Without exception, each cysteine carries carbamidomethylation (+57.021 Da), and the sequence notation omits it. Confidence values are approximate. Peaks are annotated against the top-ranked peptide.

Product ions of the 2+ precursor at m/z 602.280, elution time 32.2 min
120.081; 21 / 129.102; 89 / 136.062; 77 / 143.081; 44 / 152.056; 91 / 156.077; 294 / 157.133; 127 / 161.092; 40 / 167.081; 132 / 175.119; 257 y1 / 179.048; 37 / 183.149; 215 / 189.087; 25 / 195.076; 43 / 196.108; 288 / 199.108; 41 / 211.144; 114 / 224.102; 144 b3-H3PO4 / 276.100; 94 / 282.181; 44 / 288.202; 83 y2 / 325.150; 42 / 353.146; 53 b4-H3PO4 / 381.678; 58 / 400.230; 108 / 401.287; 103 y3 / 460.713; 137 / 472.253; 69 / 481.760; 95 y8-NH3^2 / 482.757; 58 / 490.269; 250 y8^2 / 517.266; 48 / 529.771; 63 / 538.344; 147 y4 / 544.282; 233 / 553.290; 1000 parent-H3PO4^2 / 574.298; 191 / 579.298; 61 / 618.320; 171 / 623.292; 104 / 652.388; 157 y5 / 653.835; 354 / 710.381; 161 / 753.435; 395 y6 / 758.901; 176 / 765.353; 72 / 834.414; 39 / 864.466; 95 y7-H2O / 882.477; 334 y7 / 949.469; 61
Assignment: GS[Phospho]PETNHLIR 99%
Mods: phosphorylation on S2 | Calculated mass: 1202.5445 Da | Intensity explained: 44% | Bonds covered: 8 of 9 | From protein: Cell division cycle-associated protein 2 (CDCA2, Q69YH5) | Position in protein: 97-106 | Protein's organism: Homo sapiens | Order taken from the database: G1-S2

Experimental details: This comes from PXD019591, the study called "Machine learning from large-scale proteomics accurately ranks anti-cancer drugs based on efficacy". Sample from Homo sapiens. Sample details: material: cancer cell line. Proteolysis: trypsin. The instrument was Q Exactive Plus.